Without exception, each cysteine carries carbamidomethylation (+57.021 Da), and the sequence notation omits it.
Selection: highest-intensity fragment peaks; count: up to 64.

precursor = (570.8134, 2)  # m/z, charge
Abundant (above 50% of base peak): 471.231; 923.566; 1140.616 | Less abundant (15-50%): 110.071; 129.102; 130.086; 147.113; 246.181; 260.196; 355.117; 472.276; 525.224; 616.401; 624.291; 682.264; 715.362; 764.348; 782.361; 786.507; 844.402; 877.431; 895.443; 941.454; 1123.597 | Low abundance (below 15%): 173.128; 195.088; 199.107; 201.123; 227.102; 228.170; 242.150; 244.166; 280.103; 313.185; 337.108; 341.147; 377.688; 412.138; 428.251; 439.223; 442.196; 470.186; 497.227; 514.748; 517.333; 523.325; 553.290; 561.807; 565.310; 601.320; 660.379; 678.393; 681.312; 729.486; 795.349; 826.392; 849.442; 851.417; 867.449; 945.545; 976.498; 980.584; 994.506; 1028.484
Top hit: CGHGIVGTIVK, 99%
Molecular formula: C49H85N15O14S | Precursor error: +0.1 ppm | Intensity explained: 65% | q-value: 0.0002 | Stretches of unproven order: none
Explained peaks:
  147.113 y(1)
  246.181 y(2)
  517.333 y(5)
  616.401 y(6)
  729.486 y(7)
  786.507 y(8)
  923.566 y(9)
  980.584 y(10)
  355.117 b(3)
  412.138 b(4)
  525.224 b(5)
  624.291 b(6)
  681.312 b(7)
  782.361 b(8)
  895.443 b(9)
  994.506 b(10)
  129.102 y(1)-H2O
  130.086 y(1)-NH3
  228.170 y(2)-H2O
  337.108 b(3)-H2O
  764.348 b(8)-H2O
  877.431 b(9)-H2O
  439.223 b(9)-H2O++
  976.498 b(10)-H2O
  497.227 a(5)
  867.449 a(9)
  561.807 precursor-H2O++
  1140.616 precursor
  195.088 int(GH)
  110.071 immonium H

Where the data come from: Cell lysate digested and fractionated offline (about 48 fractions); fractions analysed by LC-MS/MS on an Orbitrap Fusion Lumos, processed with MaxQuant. Enzymatic digestion was performed using trypsin. Instrument: Orbitrap Fusion Lumos.